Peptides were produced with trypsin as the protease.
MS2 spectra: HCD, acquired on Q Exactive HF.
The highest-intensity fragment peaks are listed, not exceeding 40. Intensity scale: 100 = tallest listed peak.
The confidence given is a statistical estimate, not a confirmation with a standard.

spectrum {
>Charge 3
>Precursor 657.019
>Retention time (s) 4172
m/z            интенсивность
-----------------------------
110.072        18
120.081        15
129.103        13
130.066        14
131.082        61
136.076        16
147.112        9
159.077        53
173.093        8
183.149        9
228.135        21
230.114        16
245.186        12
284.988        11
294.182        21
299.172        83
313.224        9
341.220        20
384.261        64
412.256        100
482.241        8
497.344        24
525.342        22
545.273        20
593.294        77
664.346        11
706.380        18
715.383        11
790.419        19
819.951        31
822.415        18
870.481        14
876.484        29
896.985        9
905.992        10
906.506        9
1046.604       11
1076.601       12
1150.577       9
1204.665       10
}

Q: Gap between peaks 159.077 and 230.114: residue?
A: The gap amounts to 71.037; the matching residue is alanine (A) at residue mass 71.037.

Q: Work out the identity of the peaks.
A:
ion	m/z
Imm-H	110.072
Imm-F	120.081
y1-H2O	129.103
a2	131.082
y1	147.112
b2	159.077
internal-AT	173.093
b3	230.114
y2	294.182
y5	593.294
y6	706.380
y15++	819.951
y16++	870.481
y8	876.484
y17-H2O++	896.985
y17++	905.992
y10	1076.601
b12	1150.577
y11	1204.665

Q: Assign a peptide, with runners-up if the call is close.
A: SAATPSHLQSLGLLPSDFK (near certain)

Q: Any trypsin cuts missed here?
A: Missed sites: 0.

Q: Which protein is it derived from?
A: Angiotensin-converting enzyme (ace2, E7F9E5), residues 410 to 428.